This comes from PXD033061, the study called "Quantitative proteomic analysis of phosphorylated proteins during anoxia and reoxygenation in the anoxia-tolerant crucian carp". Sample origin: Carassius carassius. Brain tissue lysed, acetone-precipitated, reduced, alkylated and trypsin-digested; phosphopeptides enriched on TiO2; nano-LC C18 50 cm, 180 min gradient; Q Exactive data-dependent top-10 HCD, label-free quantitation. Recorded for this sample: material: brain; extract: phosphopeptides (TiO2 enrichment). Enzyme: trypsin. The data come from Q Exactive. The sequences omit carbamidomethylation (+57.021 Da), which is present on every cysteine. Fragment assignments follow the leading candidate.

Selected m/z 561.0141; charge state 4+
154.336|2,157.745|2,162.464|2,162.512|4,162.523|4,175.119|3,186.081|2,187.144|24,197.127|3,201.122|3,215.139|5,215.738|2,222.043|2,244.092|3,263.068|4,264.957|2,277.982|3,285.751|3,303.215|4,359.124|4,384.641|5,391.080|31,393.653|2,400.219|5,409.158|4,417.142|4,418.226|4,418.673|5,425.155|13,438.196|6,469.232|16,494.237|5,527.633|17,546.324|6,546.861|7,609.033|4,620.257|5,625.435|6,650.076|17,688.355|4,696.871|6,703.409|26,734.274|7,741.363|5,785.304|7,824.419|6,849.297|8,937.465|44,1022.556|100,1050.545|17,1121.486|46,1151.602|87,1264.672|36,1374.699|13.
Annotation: y4 at 418.226; y5 +K at 546.324; y8 +DEF at 937.465; y8++ at 469.232; y9 +L at 1050.545; y10 +T at 1151.602; y11 +I at 1264.672; y12++ +Q at 696.871; b2 +M(ox)D at 263.068; b6 at 734.274; b7 +D at 849.297; b7++ at 425.155; y2-NH3 at 201.122; y4-H2O at 400.219; y12-NH3++ at 688.355; b6-NH3++ at 359.124; b7-CH4SO at 785.304; int(IT-CO) at 187.144; int(IT-H2O) at 197.127; int(IT) at 215.139; int(DQ) at 244.092
Candidate sequences:
1. M(ox)DKNNDDQITLDEFKEAAK (confidence 99%)
Modified residues: oxidation on M1 | Chemical formula: C93H149N25O37S | Precursor mass error: +0.3 ppm | Bond coverage: 9 of 18 | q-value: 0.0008 | Neutral mass: 2240.027 Da | Order not shown by the fragments: M1-D2, K3-D6, D12-F14, E16-K19